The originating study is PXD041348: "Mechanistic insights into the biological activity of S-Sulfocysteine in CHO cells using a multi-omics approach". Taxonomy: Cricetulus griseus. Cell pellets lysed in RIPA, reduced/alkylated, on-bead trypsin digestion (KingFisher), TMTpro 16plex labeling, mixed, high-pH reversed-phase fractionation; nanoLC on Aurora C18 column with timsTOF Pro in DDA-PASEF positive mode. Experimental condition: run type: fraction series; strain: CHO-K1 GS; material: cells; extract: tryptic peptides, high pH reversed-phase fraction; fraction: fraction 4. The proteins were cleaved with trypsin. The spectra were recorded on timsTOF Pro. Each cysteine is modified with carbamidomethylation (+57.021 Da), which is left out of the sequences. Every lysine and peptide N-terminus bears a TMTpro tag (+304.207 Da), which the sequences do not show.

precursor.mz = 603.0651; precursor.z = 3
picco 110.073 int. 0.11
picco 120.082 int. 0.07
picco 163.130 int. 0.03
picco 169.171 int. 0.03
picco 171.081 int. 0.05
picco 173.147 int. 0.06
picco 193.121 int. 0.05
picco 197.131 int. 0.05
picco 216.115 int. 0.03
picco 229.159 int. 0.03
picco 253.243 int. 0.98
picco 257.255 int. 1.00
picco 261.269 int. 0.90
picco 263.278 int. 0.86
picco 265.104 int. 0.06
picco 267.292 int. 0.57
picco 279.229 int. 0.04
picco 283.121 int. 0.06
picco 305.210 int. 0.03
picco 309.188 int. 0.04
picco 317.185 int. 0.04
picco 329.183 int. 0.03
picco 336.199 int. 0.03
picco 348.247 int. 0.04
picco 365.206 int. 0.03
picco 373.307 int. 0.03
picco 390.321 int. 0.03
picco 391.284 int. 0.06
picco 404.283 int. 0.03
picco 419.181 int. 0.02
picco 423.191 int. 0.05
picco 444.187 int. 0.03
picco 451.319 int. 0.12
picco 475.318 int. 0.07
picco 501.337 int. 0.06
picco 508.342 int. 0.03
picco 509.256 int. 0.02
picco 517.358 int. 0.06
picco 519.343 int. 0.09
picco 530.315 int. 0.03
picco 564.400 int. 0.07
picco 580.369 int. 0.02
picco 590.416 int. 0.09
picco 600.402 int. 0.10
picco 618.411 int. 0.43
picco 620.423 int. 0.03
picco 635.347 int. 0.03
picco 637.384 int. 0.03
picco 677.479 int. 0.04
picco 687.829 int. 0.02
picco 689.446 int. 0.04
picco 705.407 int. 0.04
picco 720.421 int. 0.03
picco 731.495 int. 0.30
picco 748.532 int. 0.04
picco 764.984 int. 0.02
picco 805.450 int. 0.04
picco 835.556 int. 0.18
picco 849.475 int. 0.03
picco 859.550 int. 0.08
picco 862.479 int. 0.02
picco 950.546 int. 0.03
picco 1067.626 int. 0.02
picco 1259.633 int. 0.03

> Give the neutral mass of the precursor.
Applying (m/z − 1.00728) × 3 yields 1806.173 Da.

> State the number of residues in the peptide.
It contains 11 residues.

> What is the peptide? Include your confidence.
ITVLQLSALLK (near certain)

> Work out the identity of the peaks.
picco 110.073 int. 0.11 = none
picco 120.082 int. 0.07 = none
picco 163.130 int. 0.03 = none
picco 169.171 int. 0.03 = none
picco 171.081 int. 0.05 = none
picco 173.147 int. 0.06 = none
picco 193.121 int. 0.05 = none
picco 197.131 int. 0.05 = none
picco 216.115 int. 0.03 = none
picco 229.159 int. 0.03 = none
picco 253.243 int. 0.98 = none
picco 257.255 int. 1.00 = none
picco 261.269 int. 0.90 = none
picco 263.278 int. 0.86 = none
picco 265.104 int. 0.06 = none
picco 267.292 int. 0.57 = none
picco 279.229 int. 0.04 = none
picco 283.121 int. 0.06 = none
picco 305.210 int. 0.03 = intact tag
picco 309.188 int. 0.04 = none
picco 317.185 int. 0.04 = none
picco 329.183 int. 0.03 = internal QLS
picco 336.199 int. 0.03 = none
picco 348.247 int. 0.04 = none
picco 365.206 int. 0.03 = none
picco 373.307 int. 0.03 = none
picco 390.321 int. 0.03 = none
picco 391.284 int. 0.06 = none
picco 404.283 int. 0.03 = none
picco 419.181 int. 0.02 = none
picco 423.191 int. 0.05 = none
picco 444.187 int. 0.03 = none
picco 451.319 int. 0.12 = y1
picco 475.318 int. 0.07 = none
picco 501.337 int. 0.06 = b2-H2O
picco 508.342 int. 0.03 = none
picco 509.256 int. 0.02 = none
picco 517.358 int. 0.06 = none
picco 519.343 int. 0.09 = b2
picco 530.315 int. 0.03 = none
picco 564.400 int. 0.07 = y2
picco 580.369 int. 0.02 = none
picco 590.416 int. 0.09 = a3
picco 600.402 int. 0.10 = b3-H2O
picco 618.411 int. 0.43 = b3
picco 620.423 int. 0.03 = none
picco 635.347 int. 0.03 = none
picco 637.384 int. 0.03 = none
picco 677.479 int. 0.04 = y3
picco 687.829 int. 0.02 = none
picco 689.446 int. 0.04 = none
picco 705.407 int. 0.04 = none
picco 720.421 int. 0.03 = none
picco 731.495 int. 0.30 = b4
picco 748.532 int. 0.04 = y4
picco 764.984 int. 0.02 = none
picco 805.450 int. 0.04 = none
picco 835.556 int. 0.18 = y5
picco 849.475 int. 0.03 = none
picco 859.550 int. 0.08 = b5
picco 862.479 int. 0.02 = none
picco 950.546 int. 0.03 = none
picco 1067.626 int. 0.02 = none
picco 1259.633 int. 0.03 = none

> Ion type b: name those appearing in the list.
b2, b3, b4 and b5.